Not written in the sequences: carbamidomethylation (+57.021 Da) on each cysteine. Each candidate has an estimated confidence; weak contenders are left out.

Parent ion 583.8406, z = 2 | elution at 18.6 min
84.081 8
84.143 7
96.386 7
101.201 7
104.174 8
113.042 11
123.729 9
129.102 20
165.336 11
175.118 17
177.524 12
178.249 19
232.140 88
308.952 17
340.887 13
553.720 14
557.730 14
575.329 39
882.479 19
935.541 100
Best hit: KRHVSVIDGR
Confidence: strong
Modified residues: none
Chemical formula: C49H87N19O14
Calculated mass: 1165.6680 Da
Share of listed intensity explained: 62%
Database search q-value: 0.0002
Precursor neutral mass: 1165.667 Da
Residues the ladder does not order: K1-R2, H3-D8
Peak annotations:
84.081 8 Imm-K-NH3
84.143 7 n/a
96.386 7 n/a
101.201 7 n/a
104.174 8 n/a
113.042 11 n/a
123.729 9 n/a
129.102 20 n/a
165.336 11 n/a
175.118 17 y1
177.524 12 n/a
178.249 19 n/a
232.140 88 y2
308.952 17 n/a
340.887 13 n/a
553.720 14 n/a
557.730 14 n/a
575.329 39 p-NH3^2+
882.479 19 y8
935.541 100 b8

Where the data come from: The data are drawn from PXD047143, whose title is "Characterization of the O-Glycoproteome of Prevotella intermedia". Taxonomy: Prevotella intermedia ATCC 25611 = DSM 20706. Sample details: strain: ATCC 25611. Digestion of the proteins employed trypsin. Mass spectrometer: Orbitrap Fusion Lumos.